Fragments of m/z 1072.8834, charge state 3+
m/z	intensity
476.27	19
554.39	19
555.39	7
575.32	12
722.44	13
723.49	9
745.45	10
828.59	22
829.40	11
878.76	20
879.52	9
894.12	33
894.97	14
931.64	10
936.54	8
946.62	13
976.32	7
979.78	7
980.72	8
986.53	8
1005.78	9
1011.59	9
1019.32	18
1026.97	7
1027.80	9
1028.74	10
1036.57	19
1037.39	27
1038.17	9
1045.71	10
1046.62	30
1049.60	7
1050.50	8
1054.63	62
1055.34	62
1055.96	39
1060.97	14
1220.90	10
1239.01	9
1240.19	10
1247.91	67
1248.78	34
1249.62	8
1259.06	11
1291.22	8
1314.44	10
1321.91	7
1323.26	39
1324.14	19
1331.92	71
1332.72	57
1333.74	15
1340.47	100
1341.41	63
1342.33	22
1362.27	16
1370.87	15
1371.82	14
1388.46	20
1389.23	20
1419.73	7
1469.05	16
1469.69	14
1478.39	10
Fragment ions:
476.27,y4
575.32,y5 +V
745.45,y7 +GL
931.64,y9 +GE
1046.62,y10 +N[Deamidated]
976.32,y21 2+
1247.91,y28 2+
1331.92,y30 2+ +PA
554.39,b5
722.44,b7 +PA
1050.50,b11
1321.91,b30 2+
1478.39,b33 2+ +VTL
1323.26,y30-H2O 2+
1362.27,b31-H2O 2+
555.39,b5 13C
What it could be:
  TLLLLPAPGSSTGGPTGSASGSSSSN[Deamidated]GEGLVTLSR, probability 80%

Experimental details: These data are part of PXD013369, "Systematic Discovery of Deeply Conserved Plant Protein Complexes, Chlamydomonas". Sample source (organism): Chlamydomonas reinhardtii. Experimental condition: run type: fraction series; strain: UTEX 2337 (cell wall-less); material: whole cells; extract: nuclear extract (CelLytic PN kit); method: size exclusion fractionation (BioSep-SEC-s4000), Orbitrap Fusion; fraction: 14. For digestion, trypsin was used. The fragment scans are low resolution (about ±0.5 m/z).